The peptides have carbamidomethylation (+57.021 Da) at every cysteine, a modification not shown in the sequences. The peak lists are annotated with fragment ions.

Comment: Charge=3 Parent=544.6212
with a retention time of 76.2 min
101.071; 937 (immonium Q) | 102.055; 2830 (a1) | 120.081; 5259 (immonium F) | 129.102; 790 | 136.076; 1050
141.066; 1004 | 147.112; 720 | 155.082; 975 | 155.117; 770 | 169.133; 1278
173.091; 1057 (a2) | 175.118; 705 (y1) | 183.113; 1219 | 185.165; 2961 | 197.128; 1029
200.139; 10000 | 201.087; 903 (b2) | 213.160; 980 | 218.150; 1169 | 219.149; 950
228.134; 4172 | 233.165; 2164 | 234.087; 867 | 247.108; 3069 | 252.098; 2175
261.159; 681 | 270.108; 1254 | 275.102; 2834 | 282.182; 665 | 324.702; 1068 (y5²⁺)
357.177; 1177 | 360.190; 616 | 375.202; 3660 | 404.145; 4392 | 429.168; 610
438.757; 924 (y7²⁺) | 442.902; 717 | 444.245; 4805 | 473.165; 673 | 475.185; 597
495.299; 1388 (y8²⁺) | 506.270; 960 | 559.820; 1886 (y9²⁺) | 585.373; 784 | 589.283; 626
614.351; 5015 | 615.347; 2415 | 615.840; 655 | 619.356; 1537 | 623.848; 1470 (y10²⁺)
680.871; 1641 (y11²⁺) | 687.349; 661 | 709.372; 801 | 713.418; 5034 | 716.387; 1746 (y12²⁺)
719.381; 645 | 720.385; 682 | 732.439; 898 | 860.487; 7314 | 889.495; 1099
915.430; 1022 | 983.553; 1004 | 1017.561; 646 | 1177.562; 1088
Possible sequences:
1) EAANQELLDFVARR - 99%
Mods: none; Calculated monoisotopic mass: 1630.8427 Da; Precursor error: -0.6 ppm; Cleavages seen: 8 of 13; Precursor neutral mass: 1630.842 Da; Residues whose order the peaks leave open: E1-A2, L8-D9, F10-R13
Likely co-fragmented peptide: NLFVGLPEAK/2 at m/z 544.31, with 147.11 y1; 218.15 y2; 228.13 b2; 375.20 b3; 444.25 y4; 614.35 y6; 713.42 y7; 860.49 y8

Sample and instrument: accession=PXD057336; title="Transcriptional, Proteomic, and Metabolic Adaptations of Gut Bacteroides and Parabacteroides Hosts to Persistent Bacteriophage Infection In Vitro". The peptides come from proteins digested with trypsin. Instrument: Orbitrap Exploris 480 (fragmentation by HCD).